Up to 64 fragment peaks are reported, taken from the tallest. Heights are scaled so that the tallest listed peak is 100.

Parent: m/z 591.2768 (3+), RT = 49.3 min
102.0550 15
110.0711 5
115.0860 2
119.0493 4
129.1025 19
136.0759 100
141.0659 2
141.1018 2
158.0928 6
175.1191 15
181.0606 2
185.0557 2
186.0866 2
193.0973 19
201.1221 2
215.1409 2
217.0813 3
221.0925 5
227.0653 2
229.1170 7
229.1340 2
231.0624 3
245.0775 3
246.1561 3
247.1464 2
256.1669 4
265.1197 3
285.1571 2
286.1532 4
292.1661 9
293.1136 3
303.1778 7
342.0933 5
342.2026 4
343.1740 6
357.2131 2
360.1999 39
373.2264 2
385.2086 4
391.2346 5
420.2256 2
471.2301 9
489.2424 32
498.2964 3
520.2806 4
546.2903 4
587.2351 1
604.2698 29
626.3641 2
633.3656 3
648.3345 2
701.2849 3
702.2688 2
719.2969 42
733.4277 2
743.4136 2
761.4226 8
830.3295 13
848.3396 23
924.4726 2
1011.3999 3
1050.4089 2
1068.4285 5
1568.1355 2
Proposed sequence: YKVELAGYEDDEGGAR [fairly high]
Modified residues: none; Molecular formula: C76H114N20O29; Monoisotopic mass: 1770.8061 Da; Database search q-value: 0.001; Neutral mass: 1770.809 Da
Identified fragments:
ion	m/z
imm(E)	102.0550
imm(Y)	136.0759
y1-NH3	158.0928
y1	175.1191
int(GGA)	186.0866
int(GY-CO)	193.0973
int(VE-CO)	201.1221
int(ED-CO)	217.0813
int(GY)	221.0925
int(ED-H2O)	227.0653
int(VE)	229.1170
int(DD)	231.0624
int(ED)	245.0775
y2	246.1561
int(YE-CO)	265.1197
y3-NH3	286.1532
b2	292.1661
int(YE)	293.1136
y3	303.1778
int(VEL)	342.2026
y4-NH3	343.1740
int(KVE)	357.2131
y4	360.1999
b3-H2O	373.2264
b3	391.2346
y5-H2O	471.2301
y5	489.2424
b4	520.2806
y6	604.2698
b5	633.3656
y7-H2O	701.2849
y7-NH3	702.2688
y7	719.2969
a7	733.4277
b7-H2O	743.4136
b7	761.4226
y8-H2O	830.3295
y8	848.3396
y9	1011.3999
y10-H2O	1050.4089
y10	1068.4285

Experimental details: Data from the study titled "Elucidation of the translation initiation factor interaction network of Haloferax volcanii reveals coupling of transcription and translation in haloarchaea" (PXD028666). Organism of origin: Haloferax volcanii. Sample conditions: material: cytoplasmic extract, nickel affinity eluate; extract: His6-tag co-affinity isolation, tryptic digest. Protein digestion was performed with trypsin. How were the spectra acquired? On LTQ Orbitrap Velos, using HCD.